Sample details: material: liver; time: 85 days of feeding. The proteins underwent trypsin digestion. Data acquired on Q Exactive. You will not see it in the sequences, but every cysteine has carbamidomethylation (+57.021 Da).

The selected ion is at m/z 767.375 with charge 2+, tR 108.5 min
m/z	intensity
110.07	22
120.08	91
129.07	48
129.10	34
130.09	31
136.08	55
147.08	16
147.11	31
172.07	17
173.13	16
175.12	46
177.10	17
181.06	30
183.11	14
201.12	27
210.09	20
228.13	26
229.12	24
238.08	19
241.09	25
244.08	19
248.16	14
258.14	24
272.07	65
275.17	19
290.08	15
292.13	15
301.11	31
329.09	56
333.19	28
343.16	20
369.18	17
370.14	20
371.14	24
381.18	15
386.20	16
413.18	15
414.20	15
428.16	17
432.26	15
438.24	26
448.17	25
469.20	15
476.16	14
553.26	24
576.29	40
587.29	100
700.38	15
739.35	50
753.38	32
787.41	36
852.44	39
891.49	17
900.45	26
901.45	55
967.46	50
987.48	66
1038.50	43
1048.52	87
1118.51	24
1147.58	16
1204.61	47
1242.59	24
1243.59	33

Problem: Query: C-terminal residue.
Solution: Arginine (R).

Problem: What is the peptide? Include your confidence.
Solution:
* GNSAGVFNSLPWER (0.99)

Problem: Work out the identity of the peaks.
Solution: 175.12 -> y(1)+, 587.29 -> y(4)+, 700.38 -> y(5)+, 787.41 -> y(6)+, 901.45 -> y(7)+, 1048.52 -> y(8)+, 1147.58 -> y(9)+, 1204.61 -> y(10)+, 172.07 -> b(2)+, 241.09 -> b(3)-H2O+, 370.14 -> b(5)-NH3+, 469.20 -> b(6)-NH3+, 228.13 -> int. AGV, 413.18 -> int. PWE, 120.08 -> imm. F

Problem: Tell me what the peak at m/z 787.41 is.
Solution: m/z 787.41 is assigned as y(6)+, that is, the last 6 residues (SLPWER), charge 1+.

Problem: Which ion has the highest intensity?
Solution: The signal at m/z 587.29 corresponds to y(4)+, namely the last 4 residues (PWER), charge 1+.

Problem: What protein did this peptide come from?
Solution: alpha-mannosidase (man2c1, A0A8C4I753), residues 632 to 645.